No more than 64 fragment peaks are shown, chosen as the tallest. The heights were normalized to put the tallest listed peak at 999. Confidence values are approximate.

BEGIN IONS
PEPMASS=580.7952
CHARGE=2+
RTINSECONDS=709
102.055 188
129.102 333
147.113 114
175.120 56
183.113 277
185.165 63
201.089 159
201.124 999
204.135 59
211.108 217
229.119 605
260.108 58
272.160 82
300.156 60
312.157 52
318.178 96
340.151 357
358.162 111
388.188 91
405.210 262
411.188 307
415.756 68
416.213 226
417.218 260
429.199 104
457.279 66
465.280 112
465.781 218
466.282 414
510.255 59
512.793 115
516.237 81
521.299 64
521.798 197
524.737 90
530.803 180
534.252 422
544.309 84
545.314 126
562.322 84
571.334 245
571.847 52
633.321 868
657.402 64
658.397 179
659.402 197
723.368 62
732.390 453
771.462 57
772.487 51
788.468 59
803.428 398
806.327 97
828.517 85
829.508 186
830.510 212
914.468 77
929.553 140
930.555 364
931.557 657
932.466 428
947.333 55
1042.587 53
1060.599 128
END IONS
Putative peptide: EVEAVVESNGK
Estimated probability: 99%
Alternative assignments: none close
Modified residues: none | Elemental formula: C48H81N13O20 | Theoretical neutral mass: 1159.5721 Da | Error: +3.2 ppm | Matched intensity: 53% | Cleavages seen: 9 of 10 | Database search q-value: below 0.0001 | From protein: Ferredoxin (MMP1603, Q6LWV1) | Residues: 105-115 | Neutral mass: 1159.576 Da | Residues the ladder does not order: E1-V2
What each peak is:
m/z 147.113: y1
m/z 204.135: y2
m/z 318.178: y3
m/z 405.210: y4
m/z 534.252: y5
m/z 633.321: y6
m/z 732.390: y7
m/z 803.428: y8
m/z 932.466: y9
m/z 229.119: b2
m/z 358.162: b3
m/z 429.199: b4
m/z 129.102: y1-H2O
m/z 516.237: y5-H2O
m/z 914.468: y9-H2O
m/z 211.108: b2-H2O
m/z 340.151: b3-H2O
m/z 411.188: b4-H2O
m/z 510.255: b5-H2O
m/z 102.055: a1
m/z 201.124: a2
m/z 201.089: internal EA
m/z 300.156: internal VEA

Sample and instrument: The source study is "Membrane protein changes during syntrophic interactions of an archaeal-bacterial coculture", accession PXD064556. Species in the dataset: Nitratidesulfovibrio vulgaris str. Hildenborough and Methanococcus maripaludis S2. Sample details: treatment: monoculture; material: whole cells; medium: CCMA medium, anaerobic, 37 °C; time: stationary phase. The enzyme used for digestion was trypsin. Fragmentation by HCD; spectra measured on Orbitrap Exploris 480.